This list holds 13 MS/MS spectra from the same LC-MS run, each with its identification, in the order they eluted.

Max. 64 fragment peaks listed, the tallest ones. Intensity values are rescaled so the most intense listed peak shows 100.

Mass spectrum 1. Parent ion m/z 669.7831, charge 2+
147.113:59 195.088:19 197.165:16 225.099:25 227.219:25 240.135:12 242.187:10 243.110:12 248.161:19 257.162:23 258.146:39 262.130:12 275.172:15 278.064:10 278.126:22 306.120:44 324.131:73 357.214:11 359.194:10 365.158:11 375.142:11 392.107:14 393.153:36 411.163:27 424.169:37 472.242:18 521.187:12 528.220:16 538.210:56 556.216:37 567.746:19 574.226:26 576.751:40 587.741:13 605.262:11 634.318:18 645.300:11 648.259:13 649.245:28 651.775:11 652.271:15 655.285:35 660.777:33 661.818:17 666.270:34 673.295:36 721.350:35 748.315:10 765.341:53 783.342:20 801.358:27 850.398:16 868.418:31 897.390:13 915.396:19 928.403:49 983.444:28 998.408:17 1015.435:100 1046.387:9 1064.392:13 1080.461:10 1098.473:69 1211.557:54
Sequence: EGHSYVQNC[+45.9877]QK
ID confidence: 90%
Alternative assignments: -
From protein: NADH dehydrogenase [ubiquinone] 1 beta subcomplex subunit 10 (ndufb10, Q6PC16); Taxon: Danio rerio
Peaks accounted for:
y1	147.11
GH internal	195.09
HS internal	225.10
QN internal	243.11
y2-H2O	257.16
y2-NH3	258.15
y2	275.17
C[+45.9877]Q internal	278.06
b3-H2O	306.12
b3	324.13
QNC[+45.9877] internal	392.11
b4-H2O	393.15
b4	411.16
y3	424.17
y4-NH3	521.19
y4	538.21
b5-H2O	556.22
y9-H2O++	567.75
b5	574.23
y9++	576.75
y10++	605.26
a6	645.30
y5-NH3	649.25
b6-H2O	655.29
p-H2O++	660.78
y5	666.27
b6	673.30
y6-NH3	748.32
y6	765.34
b7-H2O	783.34
b7	801.36
b8-H2O	897.39
b8	915.40
y7	928.40
y8-NH3	998.41
y8	1015.44
b9-H2O	1046.39
b9	1064.39
Likely also present: KLDDFSGSNQTK/2 at m/z 670.33, with b2 242.19, y2 248.16, b3 357.21, b4 472.24, y6 634.32, y7 721.35, b8 850.40, y8 868.42, y9 983.44, y10 1098.47, y11 1211.56

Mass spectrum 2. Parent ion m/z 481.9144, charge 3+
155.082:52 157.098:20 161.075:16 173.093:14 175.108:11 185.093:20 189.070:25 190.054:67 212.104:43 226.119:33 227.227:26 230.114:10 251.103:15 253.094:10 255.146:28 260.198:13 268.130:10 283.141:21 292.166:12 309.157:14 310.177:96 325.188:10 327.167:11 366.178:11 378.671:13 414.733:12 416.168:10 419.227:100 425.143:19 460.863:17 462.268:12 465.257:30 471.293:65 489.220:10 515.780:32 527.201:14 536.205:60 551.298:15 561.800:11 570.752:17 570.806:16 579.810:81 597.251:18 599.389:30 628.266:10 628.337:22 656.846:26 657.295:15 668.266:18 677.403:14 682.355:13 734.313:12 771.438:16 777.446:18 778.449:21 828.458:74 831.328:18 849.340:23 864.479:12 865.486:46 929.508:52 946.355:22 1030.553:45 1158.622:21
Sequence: MGPGATTGGDKPNLK
ID confidence: 99%
Alternative assignments: -
Monoisotopic mass: 1442.7188 Da; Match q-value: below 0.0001; From protein: ZRAB1B, member RAS oncogene family a (rab1ba, Q7ZUV5); Taxon: Danio rerio; Stretches of unproven order: G9-D10, P12-N13, L14-K15
Peaks accounted for:
a2	161.08
b2	189.07
GPG internal	212.10
PGA internal	226.12
GAT internal	230.11
y2	260.20
GPGA internal	283.14
PNL internal	325.19
PGAT internal	327.17
y8++	414.73
y13+++	419.23
y9++	465.26
y4	471.29
y10++	515.78
y11++	551.30
y12-H2O++	570.81
y12++	579.81
y5	599.39
y13++	628.34
y14++	656.85
y7	771.44
y8	828.46
y9	929.51
y10	1030.55
y12	1158.62

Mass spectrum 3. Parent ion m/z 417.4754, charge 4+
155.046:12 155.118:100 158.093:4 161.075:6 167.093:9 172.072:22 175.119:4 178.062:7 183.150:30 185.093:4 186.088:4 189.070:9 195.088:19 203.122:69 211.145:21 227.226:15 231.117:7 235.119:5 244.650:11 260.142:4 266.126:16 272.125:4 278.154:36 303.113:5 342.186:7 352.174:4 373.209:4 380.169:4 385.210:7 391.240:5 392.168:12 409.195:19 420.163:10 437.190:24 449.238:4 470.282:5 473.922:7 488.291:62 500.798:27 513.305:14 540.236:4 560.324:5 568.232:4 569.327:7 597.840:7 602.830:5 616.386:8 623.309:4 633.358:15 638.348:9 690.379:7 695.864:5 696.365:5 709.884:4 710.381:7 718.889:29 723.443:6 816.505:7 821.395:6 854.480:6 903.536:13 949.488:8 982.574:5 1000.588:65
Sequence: VMGNAGHPSSLKPIMK
ID confidence: 99%
Alternative assignments: -
Monoisotopic mass: 1665.8695 Da; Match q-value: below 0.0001; Stretches of unproven order: V1-M2, S10-L11, M15-K16
Peaks accounted for:
NA-CO internal	158.09
MG-CO internal	161.08
GH-CO internal	167.09
GN internal	172.07
PI-CO internal	183.15
PS internal	185.09
NA internal	186.09
MG internal	189.07
GH internal	195.09
a2	203.12
PI internal	211.15
b2	231.12
HP internal	235.12
y4++	244.65
a3	260.14
AGH internal	266.13
PSS internal	272.13
y2	278.15
MGN internal	303.11
PIM internal	342.19
NAGH internal	380.17
PSSL internal	385.21
y3	391.24
y4-H2O	470.28
y4	488.29
y9++	500.80
PSSLK internal	513.31
y10-H2O++	560.32
y10++	569.33
y11++	597.84
y5	616.39
y12++	633.36
y13++	690.38
y14-H2O++	709.88
y14-NH3++	710.38
y14++	718.89
y7	816.51
y8	903.54
y9-H2O	982.57
y9	1000.59

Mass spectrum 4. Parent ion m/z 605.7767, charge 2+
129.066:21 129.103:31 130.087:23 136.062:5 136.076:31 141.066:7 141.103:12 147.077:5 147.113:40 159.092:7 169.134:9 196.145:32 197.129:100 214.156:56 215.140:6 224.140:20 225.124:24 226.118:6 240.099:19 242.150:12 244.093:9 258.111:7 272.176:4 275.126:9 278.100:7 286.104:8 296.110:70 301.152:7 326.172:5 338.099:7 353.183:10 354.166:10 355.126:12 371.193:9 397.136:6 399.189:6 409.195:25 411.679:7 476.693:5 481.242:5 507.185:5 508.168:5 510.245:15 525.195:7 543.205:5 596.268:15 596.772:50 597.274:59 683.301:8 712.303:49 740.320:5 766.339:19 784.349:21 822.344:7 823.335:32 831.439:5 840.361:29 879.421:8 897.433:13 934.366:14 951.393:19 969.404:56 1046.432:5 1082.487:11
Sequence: QLEQDSTLC[+45.9877]K
ID confidence: 90%
Alternative assignments: -
From protein: Zgc:174935 protein (zgc:174935, A8WGR0); Taxon: Danio rerio
Peaks accounted for:
y1-H2O	129.10
y1-NH3	130.09
y1	147.11
TL-H2O internal	197.13
a2	214.16
TL internal	215.14
b2-H2O	224.14
b2-NH3	225.12
EQ-H2O internal	240.10
b2	242.15
QD internal	244.09
EQ internal	258.11
y2-H2O	278.10
y2	296.11
b3-H2O	353.18
b3-NH3	354.17
b3	371.19
y3	409.20
y7-H2O++	411.68
y8-NH3++	476.69
b4-H2O	481.24
y4	510.25
b5-H2O	596.27
p-H2O++	596.77
y5	597.27
b6-H2O	683.30
y6	712.30
b7-H2O	784.35
y7-H2O	822.34
y7-NH3	823.34
y7	840.36
b8-H2O	897.43
y8-H2O	951.39
y8	969.40
b9-H2O	1046.43
y9	1082.49

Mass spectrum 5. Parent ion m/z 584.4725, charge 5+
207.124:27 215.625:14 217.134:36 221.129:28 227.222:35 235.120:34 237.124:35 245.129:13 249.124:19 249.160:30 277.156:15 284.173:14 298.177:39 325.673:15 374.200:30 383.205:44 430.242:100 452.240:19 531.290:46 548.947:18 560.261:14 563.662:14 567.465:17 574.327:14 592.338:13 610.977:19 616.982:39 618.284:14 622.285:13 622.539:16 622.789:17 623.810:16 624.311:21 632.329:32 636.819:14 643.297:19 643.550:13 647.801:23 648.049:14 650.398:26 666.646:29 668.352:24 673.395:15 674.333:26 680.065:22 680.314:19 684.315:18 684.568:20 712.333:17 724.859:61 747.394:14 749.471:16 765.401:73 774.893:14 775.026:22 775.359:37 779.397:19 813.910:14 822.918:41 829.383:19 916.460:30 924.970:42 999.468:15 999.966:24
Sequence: SPFTYSTHC[+45.9877]PPRPEPHSWPHTPTGR
ID confidence: 90%
Alternative assignments: -
From protein: PAT1 homolog 2 (patl2, E7FAC4); Taxon: Danio rerio
Peaks accounted for:
y4++	215.63
y6-H2O++	325.67
y7-H2O++	374.20
y7++	383.21
y4	430.24
y5	531.29
y16+++	616.98
y11++	636.82
y17+++	666.65
y6	668.35
y18+++	712.33
y7-H2O	747.39
y7	765.40
y20+++	775.03
y20+++ M+1	775.36
y21+++	829.38
y16-NH3++	916.46
y16++	924.97
y17++	999.47
y17++ M+1	999.97

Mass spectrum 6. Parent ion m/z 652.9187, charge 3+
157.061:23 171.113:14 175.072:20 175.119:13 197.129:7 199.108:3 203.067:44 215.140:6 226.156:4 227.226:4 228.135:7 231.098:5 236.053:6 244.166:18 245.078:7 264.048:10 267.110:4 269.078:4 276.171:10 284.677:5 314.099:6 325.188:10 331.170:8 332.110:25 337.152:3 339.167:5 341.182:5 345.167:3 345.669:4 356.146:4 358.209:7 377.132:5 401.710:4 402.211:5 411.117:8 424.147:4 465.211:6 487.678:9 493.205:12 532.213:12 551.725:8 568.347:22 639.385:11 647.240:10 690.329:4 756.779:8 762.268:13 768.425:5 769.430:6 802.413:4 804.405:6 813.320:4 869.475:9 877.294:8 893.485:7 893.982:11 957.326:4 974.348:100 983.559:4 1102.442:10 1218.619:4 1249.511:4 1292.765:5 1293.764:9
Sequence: SDELNC[+45.9877]FKPDDDC[+45.9877]AHR
ID confidence: 90%
Alternative assignments: -
From protein: Very low-density lipoprotein receptor (lrp13a, A0AB32TH74); Taxon: Danio rerio
Peaks accounted for:
a2	175.07
y1	175.12
b2	203.07
KP internal	226.16
LN internal	228.14
NC[+45.9877]-CO internal	236.05
DE internal	245.08
NC[+45.9877] internal	264.05
FK internal	276.17
b3-H2O	314.10
b3	332.11
KPD internal	341.18
LNC[+45.9877] internal	377.13
NC[+45.9877]F internal	411.12
y8++	487.68
y4	532.21
y9++	551.73
y5	647.24
y12++	756.78
y6	762.27
y13++	813.32
y7	877.29
y8-NH3	957.33
y8	974.35
y9	1102.44
y10	1249.51
Likely also present: VAPEEHPVLLTEAPLNPK/3 at m/z 652.03, with b2 171.11, y2 244.17, y3 358.21, y5 568.35, y6 639.39, y7 768.43, y8 869.48

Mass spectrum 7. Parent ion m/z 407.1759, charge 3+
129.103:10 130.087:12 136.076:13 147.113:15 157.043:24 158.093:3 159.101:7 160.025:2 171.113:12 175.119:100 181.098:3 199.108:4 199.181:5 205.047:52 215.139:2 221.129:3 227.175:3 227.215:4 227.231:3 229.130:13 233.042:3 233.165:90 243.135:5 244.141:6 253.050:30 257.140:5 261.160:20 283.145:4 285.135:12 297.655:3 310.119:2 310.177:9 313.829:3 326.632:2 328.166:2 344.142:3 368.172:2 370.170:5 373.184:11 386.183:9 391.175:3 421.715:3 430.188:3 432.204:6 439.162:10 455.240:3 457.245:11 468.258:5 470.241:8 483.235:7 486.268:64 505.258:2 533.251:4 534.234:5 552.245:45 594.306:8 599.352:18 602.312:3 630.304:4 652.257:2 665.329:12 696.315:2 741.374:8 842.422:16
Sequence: C[+45.9877]MPTFHFYK
ID confidence: 90%
Alternative assignments: -
Peaks accounted for:
y1-H2O	129.10
y1-NH3	130.09
imm. Y	136.08
y1	147.11
a2	253.05
y4++	297.66
y2	310.18
y7+++	313.83
y6++	421.72
y3	457.25
y7++	470.24
y4	594.31
y5	741.37
y6	842.42

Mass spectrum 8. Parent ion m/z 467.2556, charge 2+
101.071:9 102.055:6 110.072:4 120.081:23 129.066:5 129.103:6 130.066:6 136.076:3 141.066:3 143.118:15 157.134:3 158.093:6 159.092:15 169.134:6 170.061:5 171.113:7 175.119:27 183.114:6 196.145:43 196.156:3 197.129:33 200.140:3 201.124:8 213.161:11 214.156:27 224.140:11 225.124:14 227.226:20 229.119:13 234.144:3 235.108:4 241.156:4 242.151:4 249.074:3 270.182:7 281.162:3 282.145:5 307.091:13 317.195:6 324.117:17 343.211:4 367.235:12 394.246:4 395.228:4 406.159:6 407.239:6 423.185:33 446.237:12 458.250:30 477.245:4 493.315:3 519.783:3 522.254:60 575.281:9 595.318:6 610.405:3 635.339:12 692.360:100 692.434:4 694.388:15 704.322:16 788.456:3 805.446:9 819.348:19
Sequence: QLGLVVC[+45.9877]R
ID confidence: 90%
Alternative assignments: -
From protein: LSM7 homolog, U6 small nuclear RNA and mRNA degradation-associated (lsm7, Q7SXE2); Taxon: Danio rerio
Peaks accounted for:
a1	101.07
LG-CO internal	143.12
y1-NH3	158.09
LG internal	171.11
y1	175.12
LV internal	213.16
a2	214.16
b2-H2O	224.14
b2-NH3	225.12
b2	242.15
VC[+45.9877] internal	249.07
GLV internal	270.18
b3-H2O	281.16
b3-NH3	282.15
y2-NH3	307.09
y2	324.12
b4-H2O	394.25
b4-NH3	395.23
y3-NH3	406.16
y3	423.19
p-H2O++	458.25
b5-H2O	493.32
y4	522.25
y5	635.34
y6	692.36
y7	805.45

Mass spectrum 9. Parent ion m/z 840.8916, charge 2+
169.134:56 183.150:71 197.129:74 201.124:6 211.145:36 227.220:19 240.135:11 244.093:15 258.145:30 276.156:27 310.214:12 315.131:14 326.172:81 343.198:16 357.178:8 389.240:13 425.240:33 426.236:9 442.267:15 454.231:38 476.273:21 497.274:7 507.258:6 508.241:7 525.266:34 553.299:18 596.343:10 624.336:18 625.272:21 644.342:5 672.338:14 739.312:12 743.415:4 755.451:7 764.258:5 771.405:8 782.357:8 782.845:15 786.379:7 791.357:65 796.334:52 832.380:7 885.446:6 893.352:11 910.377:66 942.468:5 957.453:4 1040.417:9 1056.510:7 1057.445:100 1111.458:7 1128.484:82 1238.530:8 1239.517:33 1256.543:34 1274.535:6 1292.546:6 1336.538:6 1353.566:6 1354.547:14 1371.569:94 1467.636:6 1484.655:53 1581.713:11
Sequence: VPLDQAFNGNC[+45.9877]SLEK
ID confidence: 90%
Alternative assignments: -
From protein: NADH dehydrogenase [ubiquinone] 1 alpha subcomplex subunit 10, mitochondrial (ndufa10, Q6PBM0); Taxon: Danio rerio
Peaks accounted for:
a2	169.13
PL-CO internal	183.15
b2	197.13
SL internal	201.12
PL internal	211.15
DQ internal	244.09
y2-H2O	258.15
y2	276.16
b3	310.21
DQA internal	315.13
PLD internal	326.17
LDQ internal	357.18
y3	389.24
b4	425.24
PLDQ internal	454.23
y4	476.27
PLDQA internal	525.27
b5	553.30
a6	596.34
b6	624.34
y5	625.27
PLDQAF internal	672.34
y6	739.31
a7	743.42
b7	771.41
y14-H2O++	782.36
y14-NH3++	782.85
y14++	791.36
y7	796.33
p-NH3++	832.38
b8	885.45
y8-NH3	893.35
y8	910.38
b9	942.47
y9-NH3	1040.42
b10	1056.51
y9	1057.45
y10-NH3	1111.46
y10	1128.48
y11-H2O	1238.53
y11-NH3	1239.52
y11	1256.54
b12-H2O	1274.54
b12	1292.55
y12-H2O	1353.57
y12-NH3	1354.55
y12	1371.57
y13-NH3	1467.64
y13	1484.66
y14	1581.71

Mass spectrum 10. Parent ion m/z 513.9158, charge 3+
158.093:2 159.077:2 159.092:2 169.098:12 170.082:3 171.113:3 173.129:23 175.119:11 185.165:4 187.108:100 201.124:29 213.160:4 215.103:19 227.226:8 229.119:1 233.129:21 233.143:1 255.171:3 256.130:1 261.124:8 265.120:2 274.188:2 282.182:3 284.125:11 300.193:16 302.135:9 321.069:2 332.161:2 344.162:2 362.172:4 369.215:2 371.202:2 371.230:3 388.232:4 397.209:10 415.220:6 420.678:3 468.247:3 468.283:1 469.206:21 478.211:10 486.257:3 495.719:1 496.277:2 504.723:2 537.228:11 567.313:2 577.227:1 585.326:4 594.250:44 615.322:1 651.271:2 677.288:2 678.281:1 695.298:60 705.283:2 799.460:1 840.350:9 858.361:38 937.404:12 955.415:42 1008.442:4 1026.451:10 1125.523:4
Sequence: DVSLVAPYTGC[+45.9877]NVR
ID confidence: 90%
Alternative assignments: -
Peaks accounted for:
y1-NH3	158.09
TG internal	159.08
AP internal	169.10
VA internal	171.11
SL-CO internal	173.13
y1	175.12
LV-CO internal	185.17
a2	187.11
SL internal	201.12
LV internal	213.16
b2	215.10
PY-CO internal	233.13
PY internal	261.12
YT internal	265.12
y2	274.19
VSL-H2O internal	282.18
b3-H2O	284.13
VSL internal	300.19
b3	302.14
GC[+45.9877]N internal	321.07
APY internal	332.16
PYT-H2O internal	344.16
PYT internal	362.17
y3-NH3	371.20
SLVA internal	371.23
y3	388.23
b4-H2O	397.21
b4	415.22
y7-H2O++	420.68
y8-H2O++	469.21
y8++	478.21
b5-H2O	496.28
y9-H2O++	504.72
y4	537.23
b6-H2O	567.31
y5-NH3	577.23
b6	585.33
y5	594.25
y6-H2O	677.29
y6	695.30
y7-H2O	840.35
y7	858.36
y8-H2O	937.40
y8	955.42
y9-H2O	1008.44
y9	1026.45
y10	1125.52

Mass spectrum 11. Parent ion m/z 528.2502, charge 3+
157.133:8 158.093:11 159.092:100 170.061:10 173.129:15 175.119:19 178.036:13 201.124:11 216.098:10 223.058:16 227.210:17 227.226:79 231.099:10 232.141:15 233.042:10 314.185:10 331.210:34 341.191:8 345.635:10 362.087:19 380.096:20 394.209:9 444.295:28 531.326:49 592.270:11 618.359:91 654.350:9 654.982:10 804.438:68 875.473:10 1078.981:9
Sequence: C[+45.9877]TELNTAWSSLVGR
ID confidence: 90%
Alternative assignments: -
From protein: Spectrin alpha chain, non-erythrocytic 1 (sptan1, A0A8M9PQF2); Taxon: Danio rerio
Peaks accounted for:
y1-NH3	158.09
imm. W	159.09
SL-CO internal	173.13
y1	175.12
SL internal	201.12
NT internal	216.10
a2	223.06
TE internal	231.10
y2	232.14
b2-H2O	233.04
y3-NH3	314.19
y3	331.21
b3-H2O	362.09
b3	380.10
y7-NH3++	394.21
y4	444.30
y5	531.33
y6	618.36
y7	804.44
y8	875.47

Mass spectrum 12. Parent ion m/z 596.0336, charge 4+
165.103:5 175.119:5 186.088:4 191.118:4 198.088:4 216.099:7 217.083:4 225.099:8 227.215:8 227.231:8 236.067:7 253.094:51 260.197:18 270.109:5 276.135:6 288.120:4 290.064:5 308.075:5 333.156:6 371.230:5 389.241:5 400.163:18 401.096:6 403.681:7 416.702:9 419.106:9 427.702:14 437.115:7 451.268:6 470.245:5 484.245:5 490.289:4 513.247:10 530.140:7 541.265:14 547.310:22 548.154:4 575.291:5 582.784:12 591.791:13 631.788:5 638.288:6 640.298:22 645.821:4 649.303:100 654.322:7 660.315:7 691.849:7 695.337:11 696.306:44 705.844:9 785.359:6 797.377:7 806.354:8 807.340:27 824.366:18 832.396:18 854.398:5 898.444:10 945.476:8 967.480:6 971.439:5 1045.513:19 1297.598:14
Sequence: DHFLFHGINTDLFQC[+45.9877]GTELK
ID confidence: 90%
Alternative assignments: -
From protein: Vitellogenin 3, phosvitinless isoform X1 (vtg3, A0AC58GPD5); Taxon: Danio rerio
Peaks accounted for:
NT-H2O internal	198.09
NT internal	216.10
TD internal	217.08
a2	225.10
b2	253.09
y2	260.20
GTE-H2O internal	270.11
FQ internal	276.14
GTE internal	288.12
C[+45.9877]GT-H2O internal	290.06
C[+45.9877]GT internal	308.08
y3-H2O	371.23
y3	389.24
b3	400.16
y7-H2O++	403.68
b7++	427.70
C[+45.9877]GTE internal	437.12
b8++	484.25
y4	490.29
b4	513.25
b9++	541.27
y5	547.31
b10-H2O++	582.78
b10++	591.79
b11-H2O++	640.30
b11++	649.30
b5	660.32
y6	696.31
b12++	705.84
b6	797.38
y7-H2O	806.35
y7-NH3	807.34
y7	824.37
b7	854.40
b8	967.48
y8	971.44
b11	1297.60

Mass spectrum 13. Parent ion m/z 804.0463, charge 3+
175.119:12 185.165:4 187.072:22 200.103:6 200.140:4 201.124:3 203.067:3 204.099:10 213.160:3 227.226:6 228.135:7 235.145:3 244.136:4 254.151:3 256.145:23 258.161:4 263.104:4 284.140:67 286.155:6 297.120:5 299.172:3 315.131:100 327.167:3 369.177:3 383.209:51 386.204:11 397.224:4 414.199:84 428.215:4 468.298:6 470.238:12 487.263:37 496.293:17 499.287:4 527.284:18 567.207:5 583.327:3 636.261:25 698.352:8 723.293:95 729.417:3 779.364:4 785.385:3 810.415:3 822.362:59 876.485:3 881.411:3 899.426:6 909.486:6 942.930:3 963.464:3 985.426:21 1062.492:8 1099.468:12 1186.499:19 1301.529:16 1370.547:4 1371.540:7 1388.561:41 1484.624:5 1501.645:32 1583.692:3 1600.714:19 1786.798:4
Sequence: DAQVIPWVISDSNYVSC[+45.9877]PSQR
ID confidence: 90%
Alternative assignments: -
Peaks accounted for:
y1	175.12
VI-CO internal	185.17
b2	187.07
AQ internal	200.10
QV-CO internal	200.14
IS internal	201.12
SD internal	203.07
VI internal	213.16
QV internal	228.14
y4++	244.14
PW-CO internal	256.15
PW internal	284.14
y2-NH3	286.16
b3-H2O	297.12
AQV internal	299.17
b3	315.13
PWV internal	383.21
a4	386.20
IPW internal	397.22
b4	414.20
y4-NH3	470.24
y4	487.26
VIPW internal	496.29
a5	499.29
b5	527.28
PWVIS internal	583.33
y5	636.26
PWVISD internal	698.35
y6	723.29
b7	810.42
y7	822.36
b8	909.49
y8	985.43
y9	1099.47
y10	1186.50
y11	1301.53
y12-H2O	1370.55
y12-NH3	1371.54
y12	1388.56
y13-NH3	1484.62
y13	1501.65
y14-NH3	1583.69
y14	1600.71
y15	1786.80

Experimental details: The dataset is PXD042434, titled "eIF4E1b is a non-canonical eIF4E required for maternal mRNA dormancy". Sample source (organism): Danio rerio. The study asks how the germline-specific cap-binding protein eIF4E1b stores and represses maternal mRNAs in zebrafish. Interaction partners were identified by anti-GFP immunoprecipitation with mass spectrometry from oocytes and embryos expressing GFP-tagged eIF4E1b or eIF4E1c, with wild-type lysates as bead controls. TMT proteomics of embryo stages and proteomics of mutant gonads were also performed. Digestion of the proteins employed trypsin. Fragmentation used: HCD.